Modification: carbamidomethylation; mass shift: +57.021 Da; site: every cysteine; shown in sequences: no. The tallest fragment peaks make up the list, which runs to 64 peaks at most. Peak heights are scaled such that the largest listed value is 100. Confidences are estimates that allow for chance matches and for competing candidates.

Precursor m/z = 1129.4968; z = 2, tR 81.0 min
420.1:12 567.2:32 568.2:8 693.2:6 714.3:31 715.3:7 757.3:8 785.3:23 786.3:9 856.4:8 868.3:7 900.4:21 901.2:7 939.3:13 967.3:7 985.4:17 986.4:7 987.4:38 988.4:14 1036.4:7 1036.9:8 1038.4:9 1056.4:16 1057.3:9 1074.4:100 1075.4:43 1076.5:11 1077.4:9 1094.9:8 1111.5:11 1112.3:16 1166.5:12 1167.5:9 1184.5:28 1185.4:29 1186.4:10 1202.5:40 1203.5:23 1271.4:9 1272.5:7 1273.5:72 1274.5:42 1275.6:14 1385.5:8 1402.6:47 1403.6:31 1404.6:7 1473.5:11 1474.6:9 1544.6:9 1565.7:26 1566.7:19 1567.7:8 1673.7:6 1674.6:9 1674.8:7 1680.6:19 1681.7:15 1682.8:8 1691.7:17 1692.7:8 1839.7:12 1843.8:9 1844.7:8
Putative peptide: VSLDYDYEAQSSDAFFSSAR
Confidence: very strong
PTMs: none
Chemical formula: C99H140N24O37
Measured neutral mass: 2256.979 Da
Marked peaks: 420.1: y4, 567.2: y5, 714.3: y6, 785.3: y7, 900.4: y8, 987.4: y9, 1074.4: y10, 1202.5: y11, 1273.5: y12, 1402.6: y13, 1565.7: y14, 1680.6: y15, 1843.8: y16, 1036.9: y18^2, 693.2: b6, 856.4: b7, 985.4: b8, 1056.4: b9, 1271.4: b11, 1473.5: b13, 1544.6: b14, 1691.7: b15, 1185.4: y11-17, 1385.5: y13-17, 967.3: b8-18, 1038.4: b9-18, 1166.5: b10-18, 1673.7: b15-18, 1674.6: b15-17, 1184.5: b10 or y11-18, 568.2: y5 M+1, 715.3: y6 M+1, 786.3: y7 M+1, 901.2: y8 M+1, 986.4: b8 M+1, 988.4: y9 M+1, 1057.3: b9 M+1, 1075.4: y10 M+1, 1167.5: b10-18 M+1, 1186.4: y11-17 M+1, 1203.5: y11 M+1, 1272.5: b11 M+1, 1274.5: y12 M+1, 1403.6: y13 M+1, 1474.6: b13 M+1, 1566.7: y14 M+1, 1681.7: y15 M+1, 1692.7: b15 M+1, 1844.7: y16 M+1

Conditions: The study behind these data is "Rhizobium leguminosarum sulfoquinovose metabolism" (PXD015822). Species: Rhizobium cf. leguminosarum. The sample: material: whole cell lysate; treatment: sulfoquinovose. The peptides come from proteins digested with trypsin. Setup: LTQ Orbitrap Elite, CID. Low-resolution MS/MS; allow 0.5 m/z on fragment masses.